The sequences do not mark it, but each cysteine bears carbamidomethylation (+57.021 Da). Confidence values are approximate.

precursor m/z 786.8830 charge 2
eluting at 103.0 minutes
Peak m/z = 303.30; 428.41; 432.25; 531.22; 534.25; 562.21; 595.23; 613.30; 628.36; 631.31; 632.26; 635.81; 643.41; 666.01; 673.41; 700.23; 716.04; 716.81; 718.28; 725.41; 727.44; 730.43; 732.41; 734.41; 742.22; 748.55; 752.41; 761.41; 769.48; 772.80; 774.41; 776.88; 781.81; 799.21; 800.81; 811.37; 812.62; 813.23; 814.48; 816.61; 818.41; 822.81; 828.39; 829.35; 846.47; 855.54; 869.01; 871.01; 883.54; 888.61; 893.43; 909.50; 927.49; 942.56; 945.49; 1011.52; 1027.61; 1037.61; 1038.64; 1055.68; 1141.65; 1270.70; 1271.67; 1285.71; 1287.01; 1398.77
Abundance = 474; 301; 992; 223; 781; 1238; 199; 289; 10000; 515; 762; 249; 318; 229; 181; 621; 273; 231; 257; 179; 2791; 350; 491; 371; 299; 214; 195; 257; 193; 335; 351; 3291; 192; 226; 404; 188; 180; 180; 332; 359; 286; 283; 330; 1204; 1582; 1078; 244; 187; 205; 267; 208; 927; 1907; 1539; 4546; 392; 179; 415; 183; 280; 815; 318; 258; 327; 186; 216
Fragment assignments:
y2	303.30
y3	432.25
y4	531.22
y5	628.36
y6	727.44
y7	855.54
y7^2+	428.41
y8	942.56
y9	1055.68
y11	1285.71
y11^2+	643.41
b5	631.31
b6	718.28
b7	846.47
b8	945.49
b10	1141.65
b11	1270.70
b12	1398.77
y9-H2O	1037.61
b5-H2O	613.30
b7-H2O	828.39
b7-NH3	829.35
b8-H2O	927.49
a7	818.41
b11 iso1	1271.67
Possible peptides:
1. WTDDLSQVPVEQR (confidence 99%)
Modified residues: none; Formula: C68H105N19O24; Calculated mass: 1571.7580 Da; Precursor error: -4.2 ppm; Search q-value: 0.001

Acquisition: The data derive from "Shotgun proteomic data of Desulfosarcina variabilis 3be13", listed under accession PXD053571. Organism: Desulfosarcina variabilis str. Montpellier. The proteins had been digested by trypsin. The instrument was Bruker Daltonics amaZon series. Expect fragment mass errors of up to 0.5 m/z.